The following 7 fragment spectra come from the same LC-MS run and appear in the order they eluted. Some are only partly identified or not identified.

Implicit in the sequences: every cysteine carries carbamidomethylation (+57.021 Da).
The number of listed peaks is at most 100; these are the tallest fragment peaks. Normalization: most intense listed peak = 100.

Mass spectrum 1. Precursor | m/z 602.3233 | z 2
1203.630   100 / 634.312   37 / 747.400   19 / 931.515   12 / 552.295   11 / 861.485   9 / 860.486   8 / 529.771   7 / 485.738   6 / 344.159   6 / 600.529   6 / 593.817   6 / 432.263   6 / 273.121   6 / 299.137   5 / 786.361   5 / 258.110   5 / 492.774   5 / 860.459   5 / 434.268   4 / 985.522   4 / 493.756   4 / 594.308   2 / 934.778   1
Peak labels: {"y3 +KER": 432.263, "y5 +SD": 634.312, "y6 +L": 747.400, "y7 +L": 860.486, "y8 +A": 931.515, "b3 +SNA": 273.121, "b4 +A": 344.159, "y9-17": 985.522, "y9-18^2": 492.774, "parent-17^2": 593.817, "parent": 1203.630}
Hits:
#1 SNAALLSDKER - near certain
Mass error: +5.4 ppm | Source protein: UTP-monosaccharide-1-phosphate uridylyltransferase (CHLRE_14g621751v5, A0A2K3CY14) | Location: 108-118 | Species: Chlamydomonas reinhardtii

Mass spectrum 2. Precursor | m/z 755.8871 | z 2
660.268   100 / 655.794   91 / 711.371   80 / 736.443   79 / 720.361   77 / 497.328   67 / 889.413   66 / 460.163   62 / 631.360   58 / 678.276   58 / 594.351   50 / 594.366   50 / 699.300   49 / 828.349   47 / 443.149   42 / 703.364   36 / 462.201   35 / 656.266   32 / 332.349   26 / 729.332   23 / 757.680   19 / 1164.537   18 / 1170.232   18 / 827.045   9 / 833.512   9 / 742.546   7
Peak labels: {"y4": 497.328, "y5 +P": 594.366, "y7 +AA": 736.443, "y8 +P": 833.512, "y13^2": 720.361, "b4": 462.201, "b6 +DT": 678.276, "y13-18^2": 711.371, "b6-18": 660.268, "b8-18": 828.349}
Hits:
#1 AFQDDTPAAPPPKR - very likely
Mass error: +1.4 ppm | Source protein: Cytochrome b6-f complex subunit petO, chloroplastic (PETO, Q9LLC6) | Location: 63-76 | Species: Chlamydomonas reinhardtii

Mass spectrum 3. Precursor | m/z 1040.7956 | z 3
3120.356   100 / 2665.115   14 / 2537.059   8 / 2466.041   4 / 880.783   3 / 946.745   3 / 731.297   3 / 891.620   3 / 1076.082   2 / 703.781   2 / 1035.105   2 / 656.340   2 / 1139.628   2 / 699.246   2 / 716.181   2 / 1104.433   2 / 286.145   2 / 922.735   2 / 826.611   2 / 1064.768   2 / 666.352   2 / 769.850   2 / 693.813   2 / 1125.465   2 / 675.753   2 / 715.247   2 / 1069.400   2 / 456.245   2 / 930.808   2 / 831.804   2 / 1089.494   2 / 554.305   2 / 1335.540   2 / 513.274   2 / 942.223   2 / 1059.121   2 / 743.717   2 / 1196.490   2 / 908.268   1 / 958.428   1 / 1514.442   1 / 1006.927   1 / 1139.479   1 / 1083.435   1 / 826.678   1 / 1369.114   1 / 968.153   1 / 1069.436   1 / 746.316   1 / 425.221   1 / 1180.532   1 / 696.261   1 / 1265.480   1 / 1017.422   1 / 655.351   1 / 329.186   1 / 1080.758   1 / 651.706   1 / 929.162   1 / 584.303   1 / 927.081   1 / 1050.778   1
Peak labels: {"y29": 2466.041, "y30 +A": 2537.059, "y32 +GA": 2665.115, "b3 +GLD": 286.145, "b5 +AV": 456.245, "b6 +G": 513.274, "b7 +A": 584.303, "b8 +A": 655.351, "y26-17^2": 1139.479, "y28-17^2": 1196.490, "parent-17^3": 1035.105, "parent": 3120.356}
Hits:
#1 GLDAVGAAGGGSAGSGSDREGGGASGQGDDGTEAGGR - toss-up

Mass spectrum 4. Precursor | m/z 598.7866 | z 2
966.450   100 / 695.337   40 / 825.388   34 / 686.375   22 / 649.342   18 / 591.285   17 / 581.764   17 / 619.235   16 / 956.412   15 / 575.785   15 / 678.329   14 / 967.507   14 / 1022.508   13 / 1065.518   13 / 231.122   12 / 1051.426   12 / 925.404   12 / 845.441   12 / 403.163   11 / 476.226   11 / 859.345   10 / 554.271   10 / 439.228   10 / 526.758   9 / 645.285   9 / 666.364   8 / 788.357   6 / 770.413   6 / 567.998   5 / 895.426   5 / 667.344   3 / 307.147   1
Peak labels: {"y5": 695.337, "y7 +AE": 895.426, "y8 +A": 966.450, "y9 +V": 1065.518}
Hits:
#1 MVAAEEEYVR - very likely
Mass error: +3.6 ppm | Source protein: Uncharacterized protein (CHLRE_10g444800v5, A8IHW6) | Location: 175-184 | Species: Chlamydomonas reinhardtii

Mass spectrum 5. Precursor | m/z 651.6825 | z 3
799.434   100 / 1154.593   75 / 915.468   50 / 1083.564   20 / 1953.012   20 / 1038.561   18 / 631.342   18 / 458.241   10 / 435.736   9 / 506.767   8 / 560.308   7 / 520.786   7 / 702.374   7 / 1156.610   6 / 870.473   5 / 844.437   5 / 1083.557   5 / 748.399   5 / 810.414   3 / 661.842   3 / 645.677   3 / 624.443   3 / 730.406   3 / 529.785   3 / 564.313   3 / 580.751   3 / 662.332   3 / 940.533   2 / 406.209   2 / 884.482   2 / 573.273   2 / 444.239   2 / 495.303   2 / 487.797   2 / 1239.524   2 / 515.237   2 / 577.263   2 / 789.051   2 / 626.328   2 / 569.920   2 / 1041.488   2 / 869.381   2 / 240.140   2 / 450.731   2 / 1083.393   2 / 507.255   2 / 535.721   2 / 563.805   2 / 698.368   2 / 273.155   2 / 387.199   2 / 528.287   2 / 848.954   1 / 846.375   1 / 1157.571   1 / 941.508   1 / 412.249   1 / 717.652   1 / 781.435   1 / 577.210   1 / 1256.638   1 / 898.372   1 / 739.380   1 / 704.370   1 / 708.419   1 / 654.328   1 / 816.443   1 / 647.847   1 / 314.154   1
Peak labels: {"y6": 560.308, "y7 +A": 631.342, "y8 +A": 702.374, "y9 +P": 799.434, "y10 +A": 870.473, "y10^2": 435.736, "y11 +A": 941.508, "y12 +P": 1038.561, "b5": 577.263, "b8 +GPL": 844.437, "b9 +A": 915.468, "b9^2": 458.241, "b10^2 +P": 506.767, "b11 +A": 1083.557, "b12 +A": 1154.593, "b13^2 +P": 626.328, "b14^2 +A": 661.842, "y3-18": 273.155, "y9-18": 781.435, "b16-17^2": 739.380, "a8": 816.443, "parent-18^3": 645.677, "parent": 1953.012}
Hits:
#1 DAAYRGPLAPAAPAATPAGSK - very likely
Mass error: +7.2 ppm | Source protein: Uncharacterized protein (CHLRE_06g254600v5, A0A2K3DM91) | Location: 606-626 | Species: Chlamydomonas reinhardtii

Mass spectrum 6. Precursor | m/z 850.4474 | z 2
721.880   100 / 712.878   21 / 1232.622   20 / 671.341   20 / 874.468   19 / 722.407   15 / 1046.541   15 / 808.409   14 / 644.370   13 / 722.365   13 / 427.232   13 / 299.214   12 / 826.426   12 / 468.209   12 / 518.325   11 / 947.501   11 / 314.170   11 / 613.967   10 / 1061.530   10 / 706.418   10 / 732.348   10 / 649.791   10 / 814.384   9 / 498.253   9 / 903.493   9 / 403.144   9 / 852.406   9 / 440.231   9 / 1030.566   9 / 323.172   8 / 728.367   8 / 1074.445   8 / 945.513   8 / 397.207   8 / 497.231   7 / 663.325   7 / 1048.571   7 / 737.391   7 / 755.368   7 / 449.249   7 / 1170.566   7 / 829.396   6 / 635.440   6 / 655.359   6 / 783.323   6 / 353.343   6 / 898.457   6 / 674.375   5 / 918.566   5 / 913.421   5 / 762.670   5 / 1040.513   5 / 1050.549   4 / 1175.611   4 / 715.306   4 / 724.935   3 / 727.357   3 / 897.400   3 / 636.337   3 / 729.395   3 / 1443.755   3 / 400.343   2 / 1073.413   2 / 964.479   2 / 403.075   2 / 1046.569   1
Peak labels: {"y6": 644.370, "y8 +TE": 874.468, "y9 +A": 945.513, "y10 +T": 1046.541, "y11 +E": 1175.611, "y12 +G": 1232.622, "y14^2 +PL": 721.880, "b9": 826.426, "y14-18^2": 712.878, "b7-18": 636.337, "b8-18": 737.391, "b9-18": 808.409, "int PLGE": 397.207, "int GLQQ": 427.232}
Hits:
#1 GTVPLGETATEAGLQQK - very likely
Mass error: +0.8 ppm | Source protein: Xrn1 N-terminal domain-containing protein (CHLRE_03g152100v5, A0A2K3DVR7) | Location: 562-578 | Species: Chlamydomonas reinhardtii

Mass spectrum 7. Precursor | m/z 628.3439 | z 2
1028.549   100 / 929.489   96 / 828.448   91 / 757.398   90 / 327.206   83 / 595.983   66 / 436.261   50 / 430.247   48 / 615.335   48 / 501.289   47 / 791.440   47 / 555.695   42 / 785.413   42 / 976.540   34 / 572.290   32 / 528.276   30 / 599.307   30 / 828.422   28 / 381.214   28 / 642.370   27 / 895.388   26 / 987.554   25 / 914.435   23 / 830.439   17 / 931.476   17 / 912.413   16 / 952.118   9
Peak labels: {"y3 +PWK": 430.247, "y4 +A": 501.289, "y5 +N": 615.335, "y7 +AA": 757.398, "y8 +A": 828.448, "y9 +T": 929.489, "y10 +V": 1028.549, "b3 +NIV": 327.206}
Hits:
#1 NIVTAAANAPWK - near certain
Mass error: +0.9 ppm | Source protein: EF-hand domain-containing protein (CHLRE_03g184250v5, A8IRG0) | Location: 135-146 | Species: Chlamydomonas reinhardtii

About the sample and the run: Sample origin: Chlamydomonas reinhardtii. Protein digestion was performed with trypsin. Analysis was carried out on Q Exactive.